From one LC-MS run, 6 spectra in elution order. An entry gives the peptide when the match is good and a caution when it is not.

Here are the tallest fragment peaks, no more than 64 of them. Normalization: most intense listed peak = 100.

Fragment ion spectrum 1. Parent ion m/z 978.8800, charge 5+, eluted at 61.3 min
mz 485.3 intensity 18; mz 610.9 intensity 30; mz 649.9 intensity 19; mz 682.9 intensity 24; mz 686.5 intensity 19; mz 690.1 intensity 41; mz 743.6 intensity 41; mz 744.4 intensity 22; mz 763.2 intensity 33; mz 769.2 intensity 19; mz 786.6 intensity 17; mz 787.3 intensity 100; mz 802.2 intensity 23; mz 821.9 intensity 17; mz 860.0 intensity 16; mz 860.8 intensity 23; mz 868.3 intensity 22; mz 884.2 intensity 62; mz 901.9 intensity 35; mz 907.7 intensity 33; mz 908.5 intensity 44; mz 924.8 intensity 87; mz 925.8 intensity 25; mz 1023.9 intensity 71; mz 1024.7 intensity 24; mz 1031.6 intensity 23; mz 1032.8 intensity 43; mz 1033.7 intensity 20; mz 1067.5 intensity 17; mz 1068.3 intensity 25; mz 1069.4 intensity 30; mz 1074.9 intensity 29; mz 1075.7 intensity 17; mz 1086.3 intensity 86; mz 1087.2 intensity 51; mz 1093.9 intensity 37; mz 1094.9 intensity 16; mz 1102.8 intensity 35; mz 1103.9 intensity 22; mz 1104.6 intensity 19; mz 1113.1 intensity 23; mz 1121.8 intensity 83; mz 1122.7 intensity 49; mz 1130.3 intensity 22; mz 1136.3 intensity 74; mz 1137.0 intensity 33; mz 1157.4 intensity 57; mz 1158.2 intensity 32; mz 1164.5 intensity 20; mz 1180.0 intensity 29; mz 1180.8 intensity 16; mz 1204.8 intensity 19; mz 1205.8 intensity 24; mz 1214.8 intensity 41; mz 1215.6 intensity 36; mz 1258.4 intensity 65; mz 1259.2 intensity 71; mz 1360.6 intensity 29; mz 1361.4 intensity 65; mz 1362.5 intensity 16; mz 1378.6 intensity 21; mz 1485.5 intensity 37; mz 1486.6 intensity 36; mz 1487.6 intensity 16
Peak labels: 485.3 y3 +YFR; 1485.5 y12; 743.6 y12++; 1121.8 y19++; 1157.4 y20++ +A; 1214.8 y21++ +D; 1258.4 y22++ +S; 868.3 b10++; 924.8 b11++ +I; 1023.9 b13++ +VV; 1102.8 b15++ +SA; 1360.6 b21++; 1486.6 y12 isotope
Putative peptide: (+304.21)-LTDADAM(+15.99)K(+304.21)YTIVVSATASDAAPLQYLAPYSGC(+57.02)SM(+31.99)GEYFR, 30%

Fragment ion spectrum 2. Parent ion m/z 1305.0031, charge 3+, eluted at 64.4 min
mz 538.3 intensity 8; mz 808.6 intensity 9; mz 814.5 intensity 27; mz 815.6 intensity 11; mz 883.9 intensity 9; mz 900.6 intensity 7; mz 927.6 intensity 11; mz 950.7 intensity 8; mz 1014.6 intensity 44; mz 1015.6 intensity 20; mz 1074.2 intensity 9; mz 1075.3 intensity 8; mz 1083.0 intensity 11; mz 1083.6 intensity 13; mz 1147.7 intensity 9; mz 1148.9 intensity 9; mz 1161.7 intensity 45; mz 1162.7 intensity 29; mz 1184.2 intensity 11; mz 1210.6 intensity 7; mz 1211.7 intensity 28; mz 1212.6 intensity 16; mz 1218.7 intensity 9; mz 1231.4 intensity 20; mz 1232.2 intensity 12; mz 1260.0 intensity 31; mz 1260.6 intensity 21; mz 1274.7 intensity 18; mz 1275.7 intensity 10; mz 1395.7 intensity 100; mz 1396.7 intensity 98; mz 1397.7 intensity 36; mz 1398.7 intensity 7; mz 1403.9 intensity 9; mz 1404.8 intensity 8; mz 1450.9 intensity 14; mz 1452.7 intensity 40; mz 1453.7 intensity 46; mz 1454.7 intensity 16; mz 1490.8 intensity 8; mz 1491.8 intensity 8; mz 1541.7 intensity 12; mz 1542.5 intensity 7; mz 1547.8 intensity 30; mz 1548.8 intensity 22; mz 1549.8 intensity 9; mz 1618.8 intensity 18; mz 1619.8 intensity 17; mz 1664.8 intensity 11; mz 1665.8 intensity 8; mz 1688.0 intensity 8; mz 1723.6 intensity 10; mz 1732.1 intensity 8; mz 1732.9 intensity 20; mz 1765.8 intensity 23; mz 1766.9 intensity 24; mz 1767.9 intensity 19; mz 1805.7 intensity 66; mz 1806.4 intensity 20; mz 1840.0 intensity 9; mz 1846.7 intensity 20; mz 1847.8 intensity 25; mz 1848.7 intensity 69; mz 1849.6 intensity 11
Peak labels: 538.3 y2 +SK(+304.21); 814.5 y4 +EM(+15.99); 927.6 y5 +L; 1014.6 y6 +S; 1161.7 y7 +F; 1274.7 y8 +I; 1403.9 y9 +E; 1490.8 y10 +S; 1547.8 y11 +G; 1618.8 y12 +A; 1231.4 y20++; 1260.0 y21++ +G; 1083.6 b8; 1211.7 b9 +Q; 1395.7 b11 +AL; 1452.7 b12 +G; 1664.8 b14 +PD; 1765.8 b15 +T; 1732.1 b31++ or y13; 815.6 y4 isotope; 1015.6 y6 isotope; 1162.7 y7 isotope; 1212.6 b9 isotope; 1275.7 y8 isotope; 1396.7 b11 isotope; 1404.8 y9 isotope; 1491.8 y10 isotope; 1548.8 y11 isotope; 1619.8 y12 isotope; 1665.8 b14 isotope; 1766.9 b15 isotope
Putative peptide: (+304.21)-TAIAM(+31.99)GMAQALGPDTPFTAIAGSEIFSLEM(+15.99)SK(+304.21), 50%; alternatively (+304.21)-TAIAMGM(+31.99)AQALGPDTPFTAIAGSEIFSLEM(+15.99)SK(+304.21), 35%
Protein match: RuvB-like helicase (Ruvbl2, A0A8I6AAZ0)

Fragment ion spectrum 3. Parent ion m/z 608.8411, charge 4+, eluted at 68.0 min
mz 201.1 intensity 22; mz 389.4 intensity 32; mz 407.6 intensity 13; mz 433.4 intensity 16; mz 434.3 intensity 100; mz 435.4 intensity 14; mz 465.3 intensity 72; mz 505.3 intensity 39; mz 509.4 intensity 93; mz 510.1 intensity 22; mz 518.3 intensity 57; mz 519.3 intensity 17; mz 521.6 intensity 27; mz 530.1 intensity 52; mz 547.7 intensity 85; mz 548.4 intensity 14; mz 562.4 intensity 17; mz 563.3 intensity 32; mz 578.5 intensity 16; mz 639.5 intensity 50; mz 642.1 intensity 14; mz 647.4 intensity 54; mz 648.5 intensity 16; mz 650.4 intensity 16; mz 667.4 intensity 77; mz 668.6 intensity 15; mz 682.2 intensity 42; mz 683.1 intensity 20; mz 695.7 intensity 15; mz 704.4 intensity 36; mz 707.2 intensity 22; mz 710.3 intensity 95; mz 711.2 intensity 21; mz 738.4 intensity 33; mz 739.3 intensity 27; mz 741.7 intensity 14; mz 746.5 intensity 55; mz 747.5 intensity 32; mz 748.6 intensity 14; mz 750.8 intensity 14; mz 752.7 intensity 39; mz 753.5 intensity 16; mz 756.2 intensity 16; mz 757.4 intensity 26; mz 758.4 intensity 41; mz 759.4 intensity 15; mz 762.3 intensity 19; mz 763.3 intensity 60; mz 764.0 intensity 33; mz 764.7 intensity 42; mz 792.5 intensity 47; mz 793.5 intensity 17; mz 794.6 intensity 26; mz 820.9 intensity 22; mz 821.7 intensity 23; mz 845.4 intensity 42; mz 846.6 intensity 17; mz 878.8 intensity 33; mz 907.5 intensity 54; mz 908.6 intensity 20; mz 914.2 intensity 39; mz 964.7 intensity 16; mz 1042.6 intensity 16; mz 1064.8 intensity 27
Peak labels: nothing assigned
Putative peptide: no confident match

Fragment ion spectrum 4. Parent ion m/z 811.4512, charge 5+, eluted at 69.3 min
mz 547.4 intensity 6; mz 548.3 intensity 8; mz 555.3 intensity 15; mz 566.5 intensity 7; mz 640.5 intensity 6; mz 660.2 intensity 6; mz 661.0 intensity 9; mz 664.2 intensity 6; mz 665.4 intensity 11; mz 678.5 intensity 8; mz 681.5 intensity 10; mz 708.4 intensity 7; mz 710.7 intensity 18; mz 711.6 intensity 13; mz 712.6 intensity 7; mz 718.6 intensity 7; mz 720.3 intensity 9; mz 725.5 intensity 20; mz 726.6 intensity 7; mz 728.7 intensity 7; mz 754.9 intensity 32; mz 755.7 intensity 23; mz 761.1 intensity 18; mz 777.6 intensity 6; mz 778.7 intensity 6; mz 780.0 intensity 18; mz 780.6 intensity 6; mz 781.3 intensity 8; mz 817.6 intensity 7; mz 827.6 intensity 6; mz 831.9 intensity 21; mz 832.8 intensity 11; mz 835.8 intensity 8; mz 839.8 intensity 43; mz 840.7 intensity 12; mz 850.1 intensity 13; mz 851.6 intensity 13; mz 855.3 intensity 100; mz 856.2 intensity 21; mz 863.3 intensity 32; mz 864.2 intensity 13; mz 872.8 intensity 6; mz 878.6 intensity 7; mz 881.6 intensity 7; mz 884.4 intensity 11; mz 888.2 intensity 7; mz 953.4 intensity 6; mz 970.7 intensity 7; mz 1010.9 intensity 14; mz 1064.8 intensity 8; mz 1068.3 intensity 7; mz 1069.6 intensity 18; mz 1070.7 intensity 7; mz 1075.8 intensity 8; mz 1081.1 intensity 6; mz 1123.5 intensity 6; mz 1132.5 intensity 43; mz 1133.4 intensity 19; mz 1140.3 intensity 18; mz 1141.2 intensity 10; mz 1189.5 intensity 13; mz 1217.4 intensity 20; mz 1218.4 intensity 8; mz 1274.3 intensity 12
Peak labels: 665.4 y3 +DK(+304.21)V; 778.7 y4 +L; 754.9 y11++; 839.8 y13++ +GI; 547.4 b2 +(+304.21)-EI; 1069.6 b6; 855.3 b11++; 1010.9 b14++ +PTL; 1132.5 b16++ +NE; 1217.4 b18++ +LG; 1070.7 b6 isotope
Putative peptide: (+304.21)-EIYPYVIQELRPTLNELGISTP(+15.99)EELGLDK(+304.21)V, 20%; alternatively (+304.21)-EIYPYVIQELRP(+15.99)TLNELGISTPEELGLDK(+304.21)V, 10%

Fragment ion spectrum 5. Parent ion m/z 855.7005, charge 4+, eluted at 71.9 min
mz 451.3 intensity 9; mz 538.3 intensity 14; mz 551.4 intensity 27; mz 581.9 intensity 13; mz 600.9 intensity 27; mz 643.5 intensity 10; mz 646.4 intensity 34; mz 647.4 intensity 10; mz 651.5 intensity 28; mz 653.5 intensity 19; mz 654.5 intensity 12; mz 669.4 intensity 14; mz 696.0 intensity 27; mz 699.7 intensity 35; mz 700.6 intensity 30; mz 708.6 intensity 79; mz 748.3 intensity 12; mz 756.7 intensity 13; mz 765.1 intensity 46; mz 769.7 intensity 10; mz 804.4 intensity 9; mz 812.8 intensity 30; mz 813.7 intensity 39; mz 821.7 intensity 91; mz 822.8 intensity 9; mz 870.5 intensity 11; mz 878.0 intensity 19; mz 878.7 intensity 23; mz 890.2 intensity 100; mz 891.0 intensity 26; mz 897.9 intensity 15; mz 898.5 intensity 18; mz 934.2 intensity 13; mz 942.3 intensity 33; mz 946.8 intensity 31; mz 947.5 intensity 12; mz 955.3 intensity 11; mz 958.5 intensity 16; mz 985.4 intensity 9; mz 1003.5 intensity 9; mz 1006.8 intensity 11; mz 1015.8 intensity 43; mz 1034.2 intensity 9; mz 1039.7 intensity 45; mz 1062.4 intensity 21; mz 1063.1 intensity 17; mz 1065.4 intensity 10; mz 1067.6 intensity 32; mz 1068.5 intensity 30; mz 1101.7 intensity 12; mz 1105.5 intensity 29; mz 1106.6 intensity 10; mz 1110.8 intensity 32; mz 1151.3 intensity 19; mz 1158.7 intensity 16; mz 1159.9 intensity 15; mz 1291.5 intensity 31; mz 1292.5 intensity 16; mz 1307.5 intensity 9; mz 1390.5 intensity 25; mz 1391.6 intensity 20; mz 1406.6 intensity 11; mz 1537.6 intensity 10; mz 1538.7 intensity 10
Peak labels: 451.3 y1 +K(+304.21); 538.3 y2 +S; 653.5 y3 +D; 643.5 y6++ +TVK(+304.21); 813.7 y9++ +ILN; 870.5 y10++ +I; 934.2 y11++ +Q; 748.3 y14+++ +EVF; 1307.5 b8; 1406.6 b9 +V; 897.9 b12++ +FQI
Putative peptide: (+304.21)-M(+15.99)EM(+31.99)DDFGEVFQIILNTVK(+304.21)DSK(+304.21), 30%

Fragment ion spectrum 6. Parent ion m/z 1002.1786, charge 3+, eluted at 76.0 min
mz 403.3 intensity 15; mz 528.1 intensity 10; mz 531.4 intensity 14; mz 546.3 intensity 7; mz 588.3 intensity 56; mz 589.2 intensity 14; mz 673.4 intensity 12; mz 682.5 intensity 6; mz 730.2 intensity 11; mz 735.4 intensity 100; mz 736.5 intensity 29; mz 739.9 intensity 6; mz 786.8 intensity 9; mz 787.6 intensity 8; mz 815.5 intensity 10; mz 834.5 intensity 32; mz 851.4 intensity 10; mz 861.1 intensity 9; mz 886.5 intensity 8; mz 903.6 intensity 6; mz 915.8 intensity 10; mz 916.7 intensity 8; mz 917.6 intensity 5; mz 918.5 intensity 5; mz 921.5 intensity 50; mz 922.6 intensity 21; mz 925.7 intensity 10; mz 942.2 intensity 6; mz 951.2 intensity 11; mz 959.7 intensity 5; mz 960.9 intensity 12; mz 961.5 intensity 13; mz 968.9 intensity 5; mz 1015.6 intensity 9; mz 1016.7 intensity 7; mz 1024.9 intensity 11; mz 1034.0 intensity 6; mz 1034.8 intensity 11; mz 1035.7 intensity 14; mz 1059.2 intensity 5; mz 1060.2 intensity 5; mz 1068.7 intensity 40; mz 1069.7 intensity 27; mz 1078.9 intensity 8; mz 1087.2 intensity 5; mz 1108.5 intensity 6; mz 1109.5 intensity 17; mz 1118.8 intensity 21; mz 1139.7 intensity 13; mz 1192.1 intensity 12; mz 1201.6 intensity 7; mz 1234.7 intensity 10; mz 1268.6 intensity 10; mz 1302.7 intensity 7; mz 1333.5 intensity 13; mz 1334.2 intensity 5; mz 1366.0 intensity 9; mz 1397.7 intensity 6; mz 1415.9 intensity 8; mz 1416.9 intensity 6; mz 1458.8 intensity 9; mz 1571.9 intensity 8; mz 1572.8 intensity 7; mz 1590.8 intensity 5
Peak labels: 921.5 y8; 730.2 y13++; 851.4 y15++ +IQ; 786.8 y21+++; 546.3 b2 +(+304.21)-QI; 1415.9 b23++; 903.6 y8-H2O
Putative peptide: (+304.21)-QITDLVDQSIQINAHCFVVTADNR, 15%; alternatively (+304.21)-AELPPEVVQQMEDRRDSMLETAR, 15%

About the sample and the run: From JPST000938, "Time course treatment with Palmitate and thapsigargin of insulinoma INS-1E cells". The origin of the sample is Rattus rattus. Sample details: material: INS-1E insulinoma cells; strain: INS-1E. Enzymatic digestion was performed using trypsin. MS instrument: LTQ Orbitrap Velos | fragmentation: CID. Fragment tolerance: 0.5 m/z.